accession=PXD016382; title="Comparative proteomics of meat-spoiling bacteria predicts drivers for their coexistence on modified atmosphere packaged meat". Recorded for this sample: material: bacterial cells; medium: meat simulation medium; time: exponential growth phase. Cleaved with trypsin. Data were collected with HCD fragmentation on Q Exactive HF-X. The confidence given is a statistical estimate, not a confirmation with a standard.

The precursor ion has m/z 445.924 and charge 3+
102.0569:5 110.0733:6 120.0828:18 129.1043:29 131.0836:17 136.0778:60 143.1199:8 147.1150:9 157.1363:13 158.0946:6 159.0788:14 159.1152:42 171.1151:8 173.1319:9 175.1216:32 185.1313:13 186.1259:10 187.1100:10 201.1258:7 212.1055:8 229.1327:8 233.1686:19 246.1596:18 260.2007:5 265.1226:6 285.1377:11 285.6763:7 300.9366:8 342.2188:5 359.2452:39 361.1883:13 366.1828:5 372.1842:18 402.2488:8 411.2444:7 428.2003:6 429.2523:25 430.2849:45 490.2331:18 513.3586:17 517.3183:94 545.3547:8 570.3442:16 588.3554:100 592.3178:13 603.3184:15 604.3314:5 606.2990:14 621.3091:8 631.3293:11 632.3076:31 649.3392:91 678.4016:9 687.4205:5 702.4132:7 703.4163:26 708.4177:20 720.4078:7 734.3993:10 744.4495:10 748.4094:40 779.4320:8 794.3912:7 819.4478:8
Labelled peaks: 120.0828 [b3-H2O²⁺], 131.0836 [AS-CO internal], 136.0778 [immonium Y], 143.1199 [VA-CO internal], 157.1363 [AL-CO internal], 158.0946 [y1-NH3], 159.0788 [AS internal], 171.1151 [VA internal], 175.1216 [y1], 185.1313 [AL internal], 186.1259 [b2], 229.1327 [y2-NH3], 246.1596 [y2], 285.6763 [y6-H2O²⁺], 342.2188 [y3-NH3], 359.2452 [y3], 411.2444 [b5-H2O], 429.2523 [b5], 430.2849 [y4], 517.3183 [y5], 570.3442 [y6-H2O], 588.3554 [y6], 592.3178 [b6], 604.3314 [y13²⁺], 631.3293 [b7-H2O], 632.3076 [b7-NH3], 649.3392 [b7], 687.4205 [y7], 744.4495 [y8], 748.4094 [b8], 819.4478 [b9]
Interpretation: KGATAYGVASALAR, 99%
Calculated mass: 1334.7306 Da; Explained intensity: 66%; From protein: L-lactate dehydrogenase (ldh, A0A2X0QQL6); Taxon: Brochothrix thermosphacta; Stretches of unproven order: A3-A5